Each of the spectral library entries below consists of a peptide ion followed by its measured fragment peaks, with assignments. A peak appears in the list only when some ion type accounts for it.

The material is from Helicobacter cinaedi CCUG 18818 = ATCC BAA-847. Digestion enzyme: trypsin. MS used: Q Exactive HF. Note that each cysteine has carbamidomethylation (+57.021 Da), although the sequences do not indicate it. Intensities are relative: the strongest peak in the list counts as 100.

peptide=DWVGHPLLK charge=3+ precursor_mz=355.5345
mz = 470.334, h = 100, ion = y4
mz = 274.118, h = 90, ion = a2
mz = 110.072, h = 63, ion = immonium H
mz = 129.102, h = 51, ion = y1-H2O
mz = 195.088, h = 43, ion = int. GH
mz = 211.144, h = 43, ion = int. PL
mz = 260.197, h = 42, ion = y2
mz = 147.113, h = 39, ion = y1
mz = 294.155, h = 36, ion = int. VGH
mz = 130.086, h = 33, ion = y1-NH3
mz = 159.091, h = 26, ion = immonium W
mz = 304.199, h = 24, ion = y5++
mz = 664.414, h = 23, ion = y6
mz = 332.711, h = 22, ion = y6++
mz = 183.149, h = 22, ion = int. PL-CO
mz = 324.228, h = 20, ion = int. PLL
mz = 284.103, h = 19, ion = b2-H2O
mz = 167.094, h = 18, ion = int. GH-CO
mz = 235.670, h = 13, ion = y4++
mz = 302.115, h = 13, ion = b2
mz = 373.282, h = 11, ion = y3
mz = 405.225, h = 10, ion = int. GHPL
mz = 292.141, h = 10, ion = int. GHP
mz = 382.245, h = 8, ion = y7++
mz = 235.119, h = 7, ion = int. HP
mz = 242.187, h = 6, ion = y2-H2O
mz = 461.291, h = 5, ion = int. HPLL
mz = 348.202, h = 5, ion = int. HPL
Probability correct: 99%

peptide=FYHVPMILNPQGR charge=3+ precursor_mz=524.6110
mz = 457.252, h = 100, ion = y4
mz = 448.199, h = 64, ion = b3
mz = 571.295, h = 49, ion = y5
mz = 547.266, h = 47, ion = b4
mz = 110.072, h = 25, ion = immonium H
mz = 120.081, h = 24, ion = immonium F
mz = 684.376, h = 23, ion = y6
mz = 775.362, h = 22, ion = b6
mz = 229.130, h = 20, ion = y4++
mz = 175.119, h = 14, ion = y1
mz = 888.442, h = 13, ion = b7
mz = 226.119, h = 13, ion = int. PQ
mz = 360.200, h = 12, ion = y3
mz = 237.135, h = 11, ion = int. HV
mz = 440.228, h = 10, ion = y4-NH3
mz = 519.273, h = 10, ion = a4
mz = 554.269, h = 10, ion = y5-NH3
mz = 232.141, h = 9, ion = y2
mz = 136.076, h = 8, ion = immonium Y
mz = 400.197, h = 8, ion = int. YHV
mz = 439.243, h = 8, ion = y4-H2O
mz = 228.135, h = 6, ion = int. LN
mz = 209.139, h = 5, ion = int. HV-CO
mz = 343.172, h = 5, ion = y3-NH3
Probability correct: 99%

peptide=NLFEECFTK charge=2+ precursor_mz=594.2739
mz = 200.139, h = 100, ion = a2
mz = 960.413, h = 59, ion = y7
mz = 120.081, h = 31, ion = immonium F
mz = 813.341, h = 28, ion = y6
mz = 684.304, h = 20, ion = y5
mz = 555.261, h = 17, ion = y4
mz = 129.103, h = 17, ion = y1-H2O
mz = 147.113, h = 16, ion = y1
mz = 228.134, h = 16, ion = b2
mz = 395.228, h = 13, ion = y3
mz = 277.119, h = 10, ion = int. FE
mz = 130.087, h = 10, ion = y1-NH3
mz = 248.161, h = 10, ion = y2
mz = 795.331, h = 9, ion = y6-H2O
mz = 249.124, h = 8, ion = int. FT
mz = 666.294, h = 7, ion = y5-H2O
mz = 566.195, h = 6, ion = int. FEEC
mz = 401.113, h = 5, ion = int. EEC-H2O
mz = 406.161, h = 5, ion = int. FEE
mz = 375.204, h = 5, ion = b3
mz = 419.126, h = 5, ion = int. EEC
mz = 409.155, h = 4, ion = int. CFT
Probability correct: 99%